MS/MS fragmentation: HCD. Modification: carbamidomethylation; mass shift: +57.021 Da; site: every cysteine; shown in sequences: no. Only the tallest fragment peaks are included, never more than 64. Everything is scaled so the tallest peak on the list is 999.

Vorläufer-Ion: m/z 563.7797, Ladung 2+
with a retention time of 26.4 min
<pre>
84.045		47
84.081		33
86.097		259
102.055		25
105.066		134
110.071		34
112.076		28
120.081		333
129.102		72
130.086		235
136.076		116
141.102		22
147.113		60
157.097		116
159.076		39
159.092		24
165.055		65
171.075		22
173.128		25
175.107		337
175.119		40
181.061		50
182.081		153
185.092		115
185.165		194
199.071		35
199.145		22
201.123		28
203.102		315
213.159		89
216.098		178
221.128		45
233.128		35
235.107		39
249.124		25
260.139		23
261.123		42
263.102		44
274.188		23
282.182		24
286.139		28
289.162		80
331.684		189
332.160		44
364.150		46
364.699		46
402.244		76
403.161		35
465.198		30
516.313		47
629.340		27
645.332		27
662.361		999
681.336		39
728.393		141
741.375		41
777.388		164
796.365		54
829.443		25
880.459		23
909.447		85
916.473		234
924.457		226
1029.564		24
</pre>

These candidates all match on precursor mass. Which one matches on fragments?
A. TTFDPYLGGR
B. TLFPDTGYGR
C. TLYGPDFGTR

Option A, TTFDPYLGGR.

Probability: 99%
Fragment ions: immonium L/I (86.097), immonium F (120.081), immonium Y (136.076), a2+ (175.107), y1+ (175.119), b2-H2O+ (185.092), b2+ (203.102), int. TF-CO (221.128), int. PY-CO (233.128), int. FD-CO (235.107), int. TF (249.124), int. PY (261.123), int. FD (263.102), y3+ (289.162), y6++ (331.684), b3-H2O+ (332.160), int. TFD (364.150), y4+ (402.244), b4+ (465.198), y6-NH3+ (645.332), y6+ (662.361), y7+ (777.388), y8+ (924.457)